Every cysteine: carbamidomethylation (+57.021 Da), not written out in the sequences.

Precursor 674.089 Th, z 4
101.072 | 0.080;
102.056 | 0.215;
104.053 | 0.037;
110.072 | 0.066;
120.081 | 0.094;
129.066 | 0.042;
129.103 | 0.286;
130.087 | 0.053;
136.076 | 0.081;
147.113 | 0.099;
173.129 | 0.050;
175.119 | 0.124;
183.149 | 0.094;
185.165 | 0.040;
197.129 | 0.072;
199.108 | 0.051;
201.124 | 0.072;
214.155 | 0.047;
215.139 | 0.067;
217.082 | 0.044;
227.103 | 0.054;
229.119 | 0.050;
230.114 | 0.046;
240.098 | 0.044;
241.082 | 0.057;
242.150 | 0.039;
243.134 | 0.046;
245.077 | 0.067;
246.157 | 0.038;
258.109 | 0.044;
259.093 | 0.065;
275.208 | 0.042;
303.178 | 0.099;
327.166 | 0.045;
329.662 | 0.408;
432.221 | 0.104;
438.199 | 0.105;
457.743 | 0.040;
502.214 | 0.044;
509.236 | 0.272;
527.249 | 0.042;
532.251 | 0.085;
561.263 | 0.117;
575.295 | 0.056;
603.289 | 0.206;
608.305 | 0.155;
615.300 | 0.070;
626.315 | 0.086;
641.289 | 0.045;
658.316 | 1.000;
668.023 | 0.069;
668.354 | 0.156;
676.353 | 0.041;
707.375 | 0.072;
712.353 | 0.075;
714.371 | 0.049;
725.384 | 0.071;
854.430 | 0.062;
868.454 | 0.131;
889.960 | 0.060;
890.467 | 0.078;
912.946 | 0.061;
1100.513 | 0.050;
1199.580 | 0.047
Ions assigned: 175.119 = y1, 303.178 = y2, 432.221 = y3, 561.263 = y4, 658.316 = y5, 329.662 = y5^2, 868.454 = y7, 227.103 = b2, 527.249 = b5, 626.315 = b6, 725.384 = b7, 854.430 = b8, 912.946 = b16^2, 641.289 = y5-NH3, 438.199 = b4-H2O, 509.236 = b5-H2O, 608.305 = b6-H2O, 707.375 = b7-H2O, 102.056 = a1, 199.108 = a2, 201.124 = internal-VE-CO, 229.119 = internal-VE, 230.114 = internal-TQ, 240.098 = internal-EQ-H2O, 241.082 = internal-EE-H2O, 258.109 = internal-EQ, 259.093 = internal-EE, 327.166 = internal-PTQ, 502.214 = internal-DKEE, 101.072 = immonium Q
Sequence: EPTQAVVEEQVLDKEEPLPEEQR picked at isotope +1
ID confidence: fairly confident
Theoretical neutral mass: 2691.3239 Da | Matched intensity: 61% | Bonds covered: 11 of 22 | From protein: Band 4.1-like protein 2 (EPB41L2, O43491) | Residues: 101-123 | Organism: Homo sapiens | Measured neutral mass: 2692.327 Da (M+1 peak)

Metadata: Origin (species): Homo sapiens. Experimental condition: material: kidney tissue; method: LC-MS/MS, Q Exactive HF. The digestion used trypsin. The technique used to fragment the peptides was HCD.